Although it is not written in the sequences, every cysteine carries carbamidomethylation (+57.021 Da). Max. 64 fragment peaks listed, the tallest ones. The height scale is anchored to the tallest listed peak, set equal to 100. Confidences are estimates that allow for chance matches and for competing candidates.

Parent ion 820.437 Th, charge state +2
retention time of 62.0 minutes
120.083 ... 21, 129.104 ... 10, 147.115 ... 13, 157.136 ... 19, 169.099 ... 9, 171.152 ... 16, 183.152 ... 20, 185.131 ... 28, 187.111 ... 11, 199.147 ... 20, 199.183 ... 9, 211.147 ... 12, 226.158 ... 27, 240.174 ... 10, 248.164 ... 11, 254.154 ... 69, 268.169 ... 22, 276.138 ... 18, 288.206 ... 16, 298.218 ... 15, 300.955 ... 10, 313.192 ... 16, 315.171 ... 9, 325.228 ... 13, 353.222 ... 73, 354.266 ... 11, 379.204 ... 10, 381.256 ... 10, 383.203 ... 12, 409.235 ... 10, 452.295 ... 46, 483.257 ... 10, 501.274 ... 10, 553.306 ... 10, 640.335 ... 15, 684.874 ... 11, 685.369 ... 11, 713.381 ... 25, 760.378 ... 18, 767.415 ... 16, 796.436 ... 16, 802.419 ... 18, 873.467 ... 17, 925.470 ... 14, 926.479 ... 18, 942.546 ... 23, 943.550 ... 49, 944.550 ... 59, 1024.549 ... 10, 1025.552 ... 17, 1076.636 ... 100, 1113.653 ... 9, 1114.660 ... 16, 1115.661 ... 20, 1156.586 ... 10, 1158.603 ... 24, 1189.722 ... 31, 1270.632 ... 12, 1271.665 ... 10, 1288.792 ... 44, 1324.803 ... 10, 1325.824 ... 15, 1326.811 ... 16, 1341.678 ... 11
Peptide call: DVGPIGDIITDLM(ox)HK 90%
Modified residues: oxidation on M13; Calculated monoisotopic mass: 1638.8287 Da; Explained intensity: 13%; Taxon: Brochothrix thermosphacta; Precursor neutral mass: 1638.859 Da
Assignments: 147.115: y(1), 760.378: y(6), 873.467: y(7), 1158.603: y(10), 1271.665: y(11), 684.874: y(12)++, 713.381: y(13)++, 767.415: b(8), 129.104: y(1)-H2O, 187.111: a(2), 685.369: y(12)++ isotope
Probable co-eluting peptide: ALIANMVEGVSTGFTK [z=2] - 185.131: b(2), 248.164: y(2), 298.218: b(3), 553.306: y(5), 796.436: y(8), 1024.549: y(10)

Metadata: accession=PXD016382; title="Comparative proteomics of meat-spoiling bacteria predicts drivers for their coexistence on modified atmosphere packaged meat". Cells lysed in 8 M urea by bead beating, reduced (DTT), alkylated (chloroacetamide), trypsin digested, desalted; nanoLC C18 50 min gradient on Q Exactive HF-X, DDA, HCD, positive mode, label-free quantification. Proteins were digested with trypsin. MS instrument: Q Exactive HF-X | fragmentation: HCD.